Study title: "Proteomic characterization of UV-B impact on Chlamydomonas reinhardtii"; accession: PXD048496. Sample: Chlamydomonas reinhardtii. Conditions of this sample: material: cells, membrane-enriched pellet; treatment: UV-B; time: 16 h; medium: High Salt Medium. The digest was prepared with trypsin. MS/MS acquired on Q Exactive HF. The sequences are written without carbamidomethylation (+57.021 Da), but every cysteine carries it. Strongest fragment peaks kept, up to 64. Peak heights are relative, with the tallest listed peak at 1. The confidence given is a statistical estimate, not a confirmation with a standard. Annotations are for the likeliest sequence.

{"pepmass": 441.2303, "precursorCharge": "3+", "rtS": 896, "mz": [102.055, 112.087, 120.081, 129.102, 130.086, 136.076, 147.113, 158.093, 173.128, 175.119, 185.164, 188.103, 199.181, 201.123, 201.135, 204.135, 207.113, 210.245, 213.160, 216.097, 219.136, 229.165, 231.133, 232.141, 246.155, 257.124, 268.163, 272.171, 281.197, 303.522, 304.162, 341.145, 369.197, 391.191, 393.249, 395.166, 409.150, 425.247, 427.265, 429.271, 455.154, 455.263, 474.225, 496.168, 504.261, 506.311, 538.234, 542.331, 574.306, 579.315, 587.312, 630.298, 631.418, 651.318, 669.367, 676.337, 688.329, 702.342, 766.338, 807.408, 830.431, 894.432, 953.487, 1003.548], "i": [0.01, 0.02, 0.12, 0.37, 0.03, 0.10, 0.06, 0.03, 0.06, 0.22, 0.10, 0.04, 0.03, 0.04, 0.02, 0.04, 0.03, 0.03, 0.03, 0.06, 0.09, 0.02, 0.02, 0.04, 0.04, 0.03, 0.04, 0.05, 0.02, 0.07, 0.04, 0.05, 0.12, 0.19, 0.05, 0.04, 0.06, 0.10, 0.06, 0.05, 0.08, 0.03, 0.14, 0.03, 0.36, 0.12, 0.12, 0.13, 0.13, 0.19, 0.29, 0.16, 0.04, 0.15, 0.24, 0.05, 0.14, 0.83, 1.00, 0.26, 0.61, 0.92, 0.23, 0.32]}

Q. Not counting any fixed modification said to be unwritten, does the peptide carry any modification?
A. Yes, it bears oxidation on M8.

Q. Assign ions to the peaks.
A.
mz,ion
175.119,y1
304.162,y2
391.191,y3
538.234,y4
651.318,y5
766.338,y6
894.432,y7
504.261,y8^2
216.097,b2
158.093,y1-NH3
587.312,y5-CH4SO
702.342,y6-CH4SO
830.431,y7-CH4SO
188.103,a2
102.055,imm(E)
112.087,imm(R-NH3)

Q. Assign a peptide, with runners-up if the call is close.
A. NTVIKDLM[+15.9949]SER
Estimated confidence: 99%
Alternatives: nothing close

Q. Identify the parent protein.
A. Eukaryotic translation initiation factor 3 subunit A (CHLRE_13g564250v5, A0A2K3CZ51), residues 668 to 678.

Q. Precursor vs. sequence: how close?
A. Theoretical m/z = 441.2309, thus error = -1.3 ppm.